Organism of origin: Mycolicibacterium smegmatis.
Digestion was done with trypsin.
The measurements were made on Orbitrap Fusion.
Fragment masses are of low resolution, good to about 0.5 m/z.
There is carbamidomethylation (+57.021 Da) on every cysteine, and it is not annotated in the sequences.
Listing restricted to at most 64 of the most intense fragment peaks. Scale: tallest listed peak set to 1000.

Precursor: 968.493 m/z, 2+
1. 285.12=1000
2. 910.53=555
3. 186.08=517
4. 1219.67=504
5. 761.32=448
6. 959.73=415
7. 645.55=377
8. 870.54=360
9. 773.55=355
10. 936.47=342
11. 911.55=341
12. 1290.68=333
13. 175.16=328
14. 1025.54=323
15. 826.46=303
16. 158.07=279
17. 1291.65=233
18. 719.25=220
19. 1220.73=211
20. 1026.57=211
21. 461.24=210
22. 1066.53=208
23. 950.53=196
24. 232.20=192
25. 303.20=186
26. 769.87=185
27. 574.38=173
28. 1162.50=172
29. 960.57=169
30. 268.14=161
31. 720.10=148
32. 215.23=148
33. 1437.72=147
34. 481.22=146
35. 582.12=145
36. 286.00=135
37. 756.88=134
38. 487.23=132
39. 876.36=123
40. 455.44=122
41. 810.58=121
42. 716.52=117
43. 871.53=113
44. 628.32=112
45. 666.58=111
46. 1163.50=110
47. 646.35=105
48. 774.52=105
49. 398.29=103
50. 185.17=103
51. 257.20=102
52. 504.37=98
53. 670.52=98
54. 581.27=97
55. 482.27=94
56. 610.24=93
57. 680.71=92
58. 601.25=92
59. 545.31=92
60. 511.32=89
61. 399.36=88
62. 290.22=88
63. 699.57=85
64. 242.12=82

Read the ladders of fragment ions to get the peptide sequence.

Precursor neutral mass is 1934.971 Da (m/z 968.493, charge state 2+).

y series from the C-terminal end, starting value H2O + H+ (19.018):
y1 175.16: +156.14 = R
y(n) 303.20: +128.04 = a gap, perhaps K/Q, or A + G
y(n) 487.23: +184.03 = a gap, perhaps A + L/I, or P + S
y(n) 574.38: +87.15 = S
y(n) 645.55: +71.17 = A
y(n) 773.55: +128.00 = K/Q
y(n) 910.53: +136.98 = H
y(n) 1025.54: +115.01 = D
y(n) 1162.50: +136.96 = H
y(n) 1219.67: +57.17 = G
y(n) 1290.68: +71.01 = A
y(n) 1437.72: +147.04 = F
Step from the last y ion to MH+: 498.26 = residues left unassigned

The b ions, taken from the N-terminus, build up from a proton (1.007):
b2 186.08: +185.07 = a gap, perhaps A + N, or G + K/Q
b3 285.12: +99.04 = V
b4 398.29: +113.17 = L/I
b6 646.35: +248.06 = a gap, perhaps F + T, or M(+15.99) + T
b(n) 1026.57: +380.22 = residues left unassigned

b 398.29 plus y 1437.72 differs from the neutral mass plus two protons by 100.98 = T

The steps fix <gap 185.07>VLTFAGHDH(K/Q)AS<gap 184.03><gap 128.04>R, where a mass stands for residues that they leave open. Any L could be I.

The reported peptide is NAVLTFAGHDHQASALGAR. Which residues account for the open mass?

185.07: NA, 185.080 by calculation
184.03: AL, 184.121 by calculation
128.04: GA, 128.059 by calculation
Total: 1934.971 Da calculated, 1934.971 Da from the precursor.

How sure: very strong, 99%
Fragment assignments: y1 (175.16), y3 (303.20), y5 (487.23), y6 (574.38), y7 (645.55), y8 (773.55), y9 (910.53), y10 (1025.54), y11 (1162.50), y12 (1219.67), y12(2+) (610.24), y13 (1290.68), y14 (1437.72), y15(2+) (769.87), y16(2+) (826.46), b2 (186.08), b3 (285.12), b4 (398.29), b6 (646.35), b10 (1026.57), b3-NH3 (268.14), b5-H2O (481.22), b7-H2O (699.57), a3 (257.20), a2 or y1-NH3 (158.07), b6-H2O or y7-NH3 (628.32), p-H2O(2+) (959.73), y11 M+1 (1163.50), y12 M+1 (1220.73)